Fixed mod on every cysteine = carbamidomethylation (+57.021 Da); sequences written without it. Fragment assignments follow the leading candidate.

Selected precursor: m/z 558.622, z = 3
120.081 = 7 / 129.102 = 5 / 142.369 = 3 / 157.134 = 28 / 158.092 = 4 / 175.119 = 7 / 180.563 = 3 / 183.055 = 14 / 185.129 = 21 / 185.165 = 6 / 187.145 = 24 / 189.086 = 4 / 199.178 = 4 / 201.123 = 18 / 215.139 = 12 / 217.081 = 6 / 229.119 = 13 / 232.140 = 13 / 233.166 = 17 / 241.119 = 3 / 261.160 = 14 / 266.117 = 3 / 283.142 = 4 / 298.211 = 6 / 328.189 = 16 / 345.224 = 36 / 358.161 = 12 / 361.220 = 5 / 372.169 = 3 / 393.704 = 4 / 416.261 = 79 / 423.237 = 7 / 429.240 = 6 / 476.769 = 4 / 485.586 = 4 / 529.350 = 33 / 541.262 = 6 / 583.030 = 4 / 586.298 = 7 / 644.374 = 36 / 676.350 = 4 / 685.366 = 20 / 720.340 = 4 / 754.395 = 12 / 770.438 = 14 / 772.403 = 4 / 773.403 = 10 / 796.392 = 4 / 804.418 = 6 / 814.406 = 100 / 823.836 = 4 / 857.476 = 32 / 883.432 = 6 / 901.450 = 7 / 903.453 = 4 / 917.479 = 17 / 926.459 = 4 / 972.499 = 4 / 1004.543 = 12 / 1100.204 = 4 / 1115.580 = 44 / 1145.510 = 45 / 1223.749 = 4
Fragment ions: 175.119 y1, 232.140 y2, 345.224 y3, 416.261 y4, 529.350 y5, 644.374 y6, 215.139 b2, 423.237 b4, 586.298 b5, 685.366 b6, 772.403 b7, 901.450 b8, 1145.510 b10, 158.092 y1-NH3, 754.395 b7-H2O, 883.432 b8-H2O, 187.145 a2, 157.134 int(LA-CO), 185.129 int(LA), 189.086 int(SE-CO), 201.123 int(DL-CO), 217.081 int(SE), 229.119 int(DL), 298.211 int(LAI), 358.161 int(EDL), 372.169 int(AHY)
Rank 1: TLAHYVSEEDLAIGR (almost certain)
Modifications: none | Chemical formula: C73H116N20O25 | Theoretical neutral mass: 1672.8420 Da | Explained intensity: 53% | Bond coverage: 12 of 14 | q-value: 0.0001 | Neutral mass: 1672.844 Da | Stretches of unproven order: T1-L2, A3-H4

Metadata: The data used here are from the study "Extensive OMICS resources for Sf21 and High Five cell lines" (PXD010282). The study covers Spodoptera frugiperda and Trichoplusia ni. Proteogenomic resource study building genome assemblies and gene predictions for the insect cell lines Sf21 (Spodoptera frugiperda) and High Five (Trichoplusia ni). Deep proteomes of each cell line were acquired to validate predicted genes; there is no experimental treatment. Conditions of this sample: strain: High Five; material: cells; extract: tryptic peptides, high pH reversed-phase prefractionated; method: MaxQuant Andromeda peak list, HCD FTMS. Digestion enzyme: trypsin. Charge deconvolution was applied to those fragments whose charge was readable.